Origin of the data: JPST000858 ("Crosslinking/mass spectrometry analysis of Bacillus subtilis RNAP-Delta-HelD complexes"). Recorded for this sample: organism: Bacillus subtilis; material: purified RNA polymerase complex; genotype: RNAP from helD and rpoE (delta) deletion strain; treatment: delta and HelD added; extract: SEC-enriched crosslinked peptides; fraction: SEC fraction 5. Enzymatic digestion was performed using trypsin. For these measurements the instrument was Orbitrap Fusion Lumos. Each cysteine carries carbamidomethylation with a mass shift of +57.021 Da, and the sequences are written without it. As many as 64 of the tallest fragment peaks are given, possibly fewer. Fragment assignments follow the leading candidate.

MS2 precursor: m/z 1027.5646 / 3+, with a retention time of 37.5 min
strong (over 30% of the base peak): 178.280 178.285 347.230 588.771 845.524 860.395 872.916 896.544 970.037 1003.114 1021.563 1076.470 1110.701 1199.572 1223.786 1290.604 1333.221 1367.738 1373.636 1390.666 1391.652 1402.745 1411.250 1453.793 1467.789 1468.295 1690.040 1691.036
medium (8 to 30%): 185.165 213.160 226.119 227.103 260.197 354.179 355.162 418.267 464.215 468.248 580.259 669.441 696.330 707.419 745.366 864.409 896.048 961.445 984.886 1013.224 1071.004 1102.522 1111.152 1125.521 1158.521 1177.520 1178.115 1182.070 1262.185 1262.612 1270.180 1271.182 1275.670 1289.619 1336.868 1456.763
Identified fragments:
185.165	internal VI-CO
213.160	internal VI
226.119	internal PQ
260.197	y2
347.230	y3
354.179	internal PQQ
418.267	y4
580.259	b10-H2O^2
696.330	b12^2
745.366	b6
845.524	y15^2
860.395	b7
864.409	b15-NH3^2
872.916	b15^2
896.048	y16^2
896.544	y16^2 13C
961.445	b8
1021.563	p-H2O^3
1110.701	y10
1111.152	y20^2
1177.520	b10
1223.786	y11
1262.612	a11
1275.670	b22^2
1290.604	b11
1336.868	y12
1367.738	b24^2
1373.636	b12-H2O
1391.652	b12
1402.745	b25-NH3^2
1411.250	b25^2
1467.789	b26^2
1468.295	b26^2 13C
1690.040	y15
1691.036	y15 13C
Call: ERMSIQDTESITPQQLINIRPVIASIK
Probability: 99%
Alternatives: n/a
Formula: C133H230N38O43S | Calculated mass: 3079.6700 Da | Bond coverage: 14 of 26 | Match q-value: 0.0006 | Residues whose order the peaks leave open: E1-Q6, E9-S10, P13-Q15, N18-V22